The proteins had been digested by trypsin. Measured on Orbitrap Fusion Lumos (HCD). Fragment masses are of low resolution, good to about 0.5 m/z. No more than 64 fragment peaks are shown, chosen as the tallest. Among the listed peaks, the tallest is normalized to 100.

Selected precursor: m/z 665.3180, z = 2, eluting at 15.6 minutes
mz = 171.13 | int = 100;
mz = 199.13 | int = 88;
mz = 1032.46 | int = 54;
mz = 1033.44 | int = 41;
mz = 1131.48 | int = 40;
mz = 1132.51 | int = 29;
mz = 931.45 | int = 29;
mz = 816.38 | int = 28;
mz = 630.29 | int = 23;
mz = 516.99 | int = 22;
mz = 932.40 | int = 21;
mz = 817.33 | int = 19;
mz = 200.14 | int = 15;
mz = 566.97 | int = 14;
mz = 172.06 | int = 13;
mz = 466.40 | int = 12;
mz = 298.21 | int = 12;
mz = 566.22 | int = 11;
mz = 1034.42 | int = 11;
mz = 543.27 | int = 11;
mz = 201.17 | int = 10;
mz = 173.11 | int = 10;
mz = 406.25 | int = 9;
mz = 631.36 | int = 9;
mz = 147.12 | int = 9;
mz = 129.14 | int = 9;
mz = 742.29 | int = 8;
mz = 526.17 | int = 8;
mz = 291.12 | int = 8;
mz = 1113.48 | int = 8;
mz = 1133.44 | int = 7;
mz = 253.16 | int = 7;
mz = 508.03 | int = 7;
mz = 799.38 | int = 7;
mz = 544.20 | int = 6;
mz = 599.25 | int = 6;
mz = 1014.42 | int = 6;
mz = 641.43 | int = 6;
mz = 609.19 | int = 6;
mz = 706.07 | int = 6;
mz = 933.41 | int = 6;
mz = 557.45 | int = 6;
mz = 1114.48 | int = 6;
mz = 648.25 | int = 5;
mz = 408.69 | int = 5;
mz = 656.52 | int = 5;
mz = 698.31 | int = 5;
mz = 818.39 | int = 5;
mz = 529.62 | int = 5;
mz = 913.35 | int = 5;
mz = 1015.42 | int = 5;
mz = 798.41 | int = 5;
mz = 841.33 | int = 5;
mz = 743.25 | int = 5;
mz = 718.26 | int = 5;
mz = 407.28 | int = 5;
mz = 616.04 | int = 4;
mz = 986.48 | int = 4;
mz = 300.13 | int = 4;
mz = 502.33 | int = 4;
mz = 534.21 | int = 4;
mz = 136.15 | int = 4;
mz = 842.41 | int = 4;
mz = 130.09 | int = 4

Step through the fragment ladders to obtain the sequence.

Neutral mass 1328.621 Da (precursor m/z 665.3180, 2+).

From a start of water plus a proton (19.018), the y ions read from the C-terminal end:
y1 147.12: +128.10 = K/Q
y3 291.12: +144.00 = maybe G + S; order not shown
y4 406.25: +115.13 = D
y5 543.27: +137.02 = H
y6 630.29: +87.02 = S
y(n) 816.38: +186.09 = maybe W, or A + D, or E + G, or S + V; order not shown
y(n) 931.45: +115.07 = D
y(n) 1032.46: +101.01 = T
y(n) 1131.48: +99.02 = V
Spacing between the final y ion and MH+: 198.15 = maybe P + T, or V + V; order not shown

b ions: N-terminus first, starting mass one proton (1.007):
b2 199.13: +198.12 = maybe P + T, or V + V; order not shown
b3 298.21: +99.08 = V

Putting the steps together: [gap 198.12]VTD[gap 186.09]SHD[gap 144.00](K/Q). This is not a full sequence.

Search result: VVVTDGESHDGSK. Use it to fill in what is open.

Gap 198.12 -> VV (198.137)
Gap 186.09 -> GE (186.064)
Gap 144.00 -> GS (144.053)
Total: 1328.621 Da calculated, 1328.621 Da from the precursor.

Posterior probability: 99%
Fragment ions:
- a2, 171.13
- b2, 199.13
- y10, 1032.46
- y10 M+1, 1033.44
- y11, 1131.48
- y11 M+1, 1132.51
- y9, 931.45
- y8, 816.38
- y6, 630.29
- y10++, 516.99
- y9 M+1, 932.40
- y8 M+1, 817.33
- y9++, 466.40
- b3, 298.21
- y11++, 566.22
- y5, 543.27
- y4, 406.25
- y6 M+1, 631.36
- y1, 147.12
- y1-H2O, 129.14
- y7-NH3, 742.29
- y5-NH3, 526.17
- y3, 291.12
- y11-H2O, 1113.48
- y8-NH3, 799.38
- y10-H2O, 1014.42
- y8++, 408.69
- p-H2O++, 656.52
- y9-H2O, 913.35
- y8-H2O, 798.41
- y7-NH3 M+1, 743.25
- y12++, 616.04